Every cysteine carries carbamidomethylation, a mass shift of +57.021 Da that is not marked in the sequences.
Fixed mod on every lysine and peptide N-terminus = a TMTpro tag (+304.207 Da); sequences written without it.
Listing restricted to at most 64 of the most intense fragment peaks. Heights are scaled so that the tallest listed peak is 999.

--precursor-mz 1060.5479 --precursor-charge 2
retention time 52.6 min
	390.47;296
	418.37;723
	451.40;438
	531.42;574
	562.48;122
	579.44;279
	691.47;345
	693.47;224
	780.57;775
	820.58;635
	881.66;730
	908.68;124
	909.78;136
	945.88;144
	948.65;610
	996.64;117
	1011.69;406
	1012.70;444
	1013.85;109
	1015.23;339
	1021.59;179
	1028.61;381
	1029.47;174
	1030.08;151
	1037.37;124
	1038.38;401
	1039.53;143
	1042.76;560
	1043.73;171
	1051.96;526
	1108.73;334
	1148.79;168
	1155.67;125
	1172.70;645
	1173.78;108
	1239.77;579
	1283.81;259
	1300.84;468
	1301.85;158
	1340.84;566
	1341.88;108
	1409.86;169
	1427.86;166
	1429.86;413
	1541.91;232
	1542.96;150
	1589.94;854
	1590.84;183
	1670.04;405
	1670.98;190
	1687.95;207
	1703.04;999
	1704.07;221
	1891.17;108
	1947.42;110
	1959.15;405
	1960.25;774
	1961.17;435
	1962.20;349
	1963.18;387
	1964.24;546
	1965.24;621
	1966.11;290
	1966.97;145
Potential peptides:
1) ILCEQCMTSNQK: 99%
Formula: C75[13C]14H152N20[15N]4O28S3
Theoretical neutral mass: 2119.0721 Da
Backbone bonds with an ion: 11 of 11
Observed mass: 2119.081 Da
What each peak is:
1703.04	y11+
1589.94	y10+
780.57	y4+
881.66	y5+
418.37	b1+
1172.70	y7+
820.58	b4+
948.65	b5+
1239.77	b7+
531.42	b2+
1340.84	b8+
1051.96	precursor-H2O++
1300.84	y8+
1012.70	y6+
451.40	y1+
1429.86	y9+
1670.04	b11+
691.47	b3+
1108.73	b6+
390.47	a1+
579.44	y2+
1283.81	y8-NH3+
1541.91	b10+
693.47	y3+
1704.07	y11+ 13C
1670.98	b11+ 13C
1590.84	y10+ 13C
1409.86	b9-H2O+
1427.86	b9+
1301.85	y8+ 13C
1542.96	b10+ 13C
1155.67	y7-NH3+
562.48	y2-NH3+
1013.85	y6+ 13C
1341.88	b8+ 13C
1173.78	y7+ 13C

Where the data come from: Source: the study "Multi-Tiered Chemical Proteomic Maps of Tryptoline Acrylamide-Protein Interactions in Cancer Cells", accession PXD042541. Sample from Homo sapiens. Experimental condition: strain: Ramos; material: cells. Digestion was done with trypsin. How were the ions fragmented? By CID. Expect fragment mass errors of up to 0.5 m/z.